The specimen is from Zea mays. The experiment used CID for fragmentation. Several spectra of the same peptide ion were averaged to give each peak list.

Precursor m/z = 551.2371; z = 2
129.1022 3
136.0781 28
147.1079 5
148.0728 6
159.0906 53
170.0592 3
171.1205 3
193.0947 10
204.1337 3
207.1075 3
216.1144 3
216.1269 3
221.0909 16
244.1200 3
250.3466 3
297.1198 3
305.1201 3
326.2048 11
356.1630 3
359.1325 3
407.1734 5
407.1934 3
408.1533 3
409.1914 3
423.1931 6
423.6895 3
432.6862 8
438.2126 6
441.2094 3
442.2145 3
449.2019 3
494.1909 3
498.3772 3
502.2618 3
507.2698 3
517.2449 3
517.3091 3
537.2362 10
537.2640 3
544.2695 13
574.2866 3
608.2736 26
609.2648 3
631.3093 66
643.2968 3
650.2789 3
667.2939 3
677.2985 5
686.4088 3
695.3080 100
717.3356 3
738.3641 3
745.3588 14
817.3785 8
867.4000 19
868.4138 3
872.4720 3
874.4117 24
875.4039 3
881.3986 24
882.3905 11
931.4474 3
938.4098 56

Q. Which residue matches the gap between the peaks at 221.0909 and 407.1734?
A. The interval measures 186.0825 and matches tryptophan (W), residue mass 186.0793.

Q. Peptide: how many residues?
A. Length: 9 residues.

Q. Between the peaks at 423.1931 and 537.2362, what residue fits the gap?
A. Delta = 114.0431; match: asparagine (N) (residue mass 114.0429).

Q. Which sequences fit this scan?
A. YGWSANM(ox)EK
P(correct): 0.99

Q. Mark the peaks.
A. 129.1022 y1-18, 136.0781 immonium Y, 159.0906 immonium W, 193.0947 a2, 221.0909 b2, 407.1734 b3, 423.1931 y3, 432.6862 y7-17^2, 537.2362 y4, 544.2695 y5-64, 608.2736 y5, 631.3093 y6-64, 677.2985 y6-18, 695.3080 y6, 817.3785 y7-64, 874.4117 y8-64, 875.4039 y8-64+i, 881.3986 y7, 882.3905 y7+i, 938.4098 y8

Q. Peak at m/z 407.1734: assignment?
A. The identity of the m/z 407.1734 peak is b3: the first 3 residues (YGW), charge 1+.

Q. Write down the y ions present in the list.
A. y3, y4, y5, y6, y7 and y8.

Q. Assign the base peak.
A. The ion observed at m/z 695.3080 is y6. It represents the last 6 residues (SANMEK), charge 1+.

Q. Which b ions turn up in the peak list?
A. b2 and b3.